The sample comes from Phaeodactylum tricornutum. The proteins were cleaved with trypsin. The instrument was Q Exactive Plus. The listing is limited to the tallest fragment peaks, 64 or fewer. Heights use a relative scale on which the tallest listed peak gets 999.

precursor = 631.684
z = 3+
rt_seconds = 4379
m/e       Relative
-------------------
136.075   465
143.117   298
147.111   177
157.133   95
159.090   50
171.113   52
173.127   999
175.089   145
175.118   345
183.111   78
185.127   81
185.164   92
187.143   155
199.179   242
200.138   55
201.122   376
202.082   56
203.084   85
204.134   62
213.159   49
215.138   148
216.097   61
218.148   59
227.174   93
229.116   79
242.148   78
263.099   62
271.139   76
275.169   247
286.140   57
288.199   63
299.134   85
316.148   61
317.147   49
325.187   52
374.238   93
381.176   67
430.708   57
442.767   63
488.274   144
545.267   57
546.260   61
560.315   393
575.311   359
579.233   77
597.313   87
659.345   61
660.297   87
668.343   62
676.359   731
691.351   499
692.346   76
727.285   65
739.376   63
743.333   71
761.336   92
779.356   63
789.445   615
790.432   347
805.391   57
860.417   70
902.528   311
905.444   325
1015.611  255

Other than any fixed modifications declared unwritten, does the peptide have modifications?
No, none.

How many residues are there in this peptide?
A total of 18 residues.

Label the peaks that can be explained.
147.11 = y1; 173.13 = a2; 183.11 = b2-H2O; 185.16 = int(VI-CO); 187.14 = int(LT-CO); 199.18 = int(II-CO); 200.14 = y2-H2O; 201.12 = b2; 202.08 = int(SN); 213.16 = int(VI); 215.14 = int(LT); 216.10 = int(TN); 218.15 = y2; 227.17 = int(II); 263.10 = int(DF); 271.14 = int(NVG); 275.17 = y3; 299.13 = int(TNT-H2O); 316.15 = b3; 317.15 = int(TNT); 374.24 = y4; 442.77 = y9-H2O++; 488.27 = y5; 546.26 = b5-H2O; 575.31 = y6; 660.30 = b6-H2O; 676.36 = y7; 761.34 = b7-H2O; 779.36 = b7; 789.45 = y8; 860.42 = b8-H2O; 902.53 = y9; 1015.61 = y10

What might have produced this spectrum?
TVDFTNTVIILTSNVGAK
Reliability: very strong, 99%